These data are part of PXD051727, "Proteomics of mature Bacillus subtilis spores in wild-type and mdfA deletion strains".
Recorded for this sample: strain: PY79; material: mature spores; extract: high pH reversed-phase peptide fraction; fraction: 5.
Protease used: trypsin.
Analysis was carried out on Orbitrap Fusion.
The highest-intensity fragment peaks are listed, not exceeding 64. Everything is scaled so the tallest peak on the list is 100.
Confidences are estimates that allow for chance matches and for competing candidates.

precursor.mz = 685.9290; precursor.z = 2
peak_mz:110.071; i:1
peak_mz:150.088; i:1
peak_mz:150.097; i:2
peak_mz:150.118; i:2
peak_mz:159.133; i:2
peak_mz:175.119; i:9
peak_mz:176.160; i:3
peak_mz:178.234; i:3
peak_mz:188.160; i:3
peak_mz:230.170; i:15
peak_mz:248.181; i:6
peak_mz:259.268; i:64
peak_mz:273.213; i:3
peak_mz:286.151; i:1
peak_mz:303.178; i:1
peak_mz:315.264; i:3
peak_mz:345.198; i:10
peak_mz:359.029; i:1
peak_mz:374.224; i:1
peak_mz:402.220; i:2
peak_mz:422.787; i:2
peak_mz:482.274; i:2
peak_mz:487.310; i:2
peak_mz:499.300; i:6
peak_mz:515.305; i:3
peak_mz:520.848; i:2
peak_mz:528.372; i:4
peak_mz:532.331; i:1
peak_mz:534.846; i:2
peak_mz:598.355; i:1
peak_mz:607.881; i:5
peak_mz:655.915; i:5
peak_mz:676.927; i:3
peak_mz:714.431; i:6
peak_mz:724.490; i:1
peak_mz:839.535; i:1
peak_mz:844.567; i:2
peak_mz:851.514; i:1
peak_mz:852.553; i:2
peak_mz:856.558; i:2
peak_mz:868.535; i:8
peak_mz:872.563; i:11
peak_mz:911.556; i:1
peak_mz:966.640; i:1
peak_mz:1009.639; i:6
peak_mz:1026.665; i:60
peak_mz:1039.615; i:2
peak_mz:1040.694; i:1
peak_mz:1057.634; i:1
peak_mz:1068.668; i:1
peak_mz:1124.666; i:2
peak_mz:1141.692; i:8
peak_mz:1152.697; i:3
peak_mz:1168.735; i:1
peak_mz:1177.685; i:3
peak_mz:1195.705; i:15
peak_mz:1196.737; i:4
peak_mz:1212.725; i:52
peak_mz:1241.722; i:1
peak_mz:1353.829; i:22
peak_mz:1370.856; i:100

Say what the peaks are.
175.119 y(1)+ +R | 303.178 y(2)+ +Q | 499.300 y(4)+ +PV | 856.558 y(5)+ +K[TMT6plex] | 1026.665 y(7)+ +GL | 345.198 b(1)+ +[TMT6plex]-D | 402.220 b(2)+ +G | 515.305 b(3)+ +L | 872.563 b(4)+ +K[TMT6plex] | 534.846 b(6)++ +PV | 1196.737 b(7)+ +Q | 286.151 y(2)-NH3+ | 482.274 y(4)-NH3+ | 839.535 y(5)-NH3+ | 1009.639 y(7)-NH3+ | 374.224 a(2)+ | 487.310 a(3)+ | 844.567 a(4)+ | 676.927 precursor-H2O++ | 1370.856 precursor+ | 528.372 internal-GLK[TMT6plex] | 230.170 tag ion

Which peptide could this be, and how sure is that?
[TMT6plex]-DGLK[TMT6plex]PVQR, 99%

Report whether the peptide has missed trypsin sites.
Missed cleavages: none.

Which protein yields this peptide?
DNA topoisomerase 4 subunit A (parC, Q45066), residues 38 to 45.

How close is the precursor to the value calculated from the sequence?
The calculated m/z equals 685.9296; accordingly, the error equals -0.9 ppm.

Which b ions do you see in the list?
b1, b2, b3, b4, b6 and b7.